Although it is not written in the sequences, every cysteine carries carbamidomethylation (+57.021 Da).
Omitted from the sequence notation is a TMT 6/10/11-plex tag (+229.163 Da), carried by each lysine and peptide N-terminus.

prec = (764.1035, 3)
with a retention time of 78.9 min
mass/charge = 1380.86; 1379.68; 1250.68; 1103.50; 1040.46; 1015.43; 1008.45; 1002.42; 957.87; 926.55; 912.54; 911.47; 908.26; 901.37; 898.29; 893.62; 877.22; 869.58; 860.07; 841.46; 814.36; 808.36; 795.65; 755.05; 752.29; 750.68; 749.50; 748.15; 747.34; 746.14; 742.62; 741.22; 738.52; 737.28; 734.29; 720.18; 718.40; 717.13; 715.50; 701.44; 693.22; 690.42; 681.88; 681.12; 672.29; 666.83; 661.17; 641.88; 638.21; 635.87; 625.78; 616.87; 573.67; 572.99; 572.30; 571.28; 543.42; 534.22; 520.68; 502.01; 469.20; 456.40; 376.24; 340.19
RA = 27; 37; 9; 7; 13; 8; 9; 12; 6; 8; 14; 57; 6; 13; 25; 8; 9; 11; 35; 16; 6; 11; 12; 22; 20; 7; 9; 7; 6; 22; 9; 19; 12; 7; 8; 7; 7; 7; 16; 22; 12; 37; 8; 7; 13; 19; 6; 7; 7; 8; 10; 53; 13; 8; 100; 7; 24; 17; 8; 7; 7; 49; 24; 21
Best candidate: LESLSAATTFEPLEPVK (0.99)
Calculated mass: 2289.2874 Da | Intensity explained: 57% | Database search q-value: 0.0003
Peak labels: y1 = 376.24, y3 = 572.30, y4 = 701.44, y5 = 814.36, y6 = 911.47, y6^2+ = 456.40, y7 = 1040.46, y7^2+ = 520.68, b4 = 672.29, b8 = 1002.42, b9 = 1103.50, b10 = 1250.68, b10^2+ = 625.78, b11 = 1379.68, b11^2+ = 690.42, b13^2+ = 795.65, b14^2+ = 860.07, b15^2+ = 908.26, b16^2+ = 957.87, y9-H2O^2+ = 635.87, b9-H2O^2+ = 543.42, b10-H2O^2+ = 616.87, y6 13C = 912.54, b11 13C = 1380.86

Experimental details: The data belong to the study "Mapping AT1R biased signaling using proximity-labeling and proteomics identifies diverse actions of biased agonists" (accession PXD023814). Derived from Homo sapiens. Recorded for this sample: material: cells (streptavidin-enriched proximity-labeled proteins); genotype: doxycycline-inducible AT1R-APEX overexpression; extract: biotin-streptavidin enrichment; method: TMT multiplexed labeling, Orbitrap. Proteins were digested with trypsin. The fragments were produced by CID. Low-resolution MS/MS; allow 0.5 m/z on fragment masses.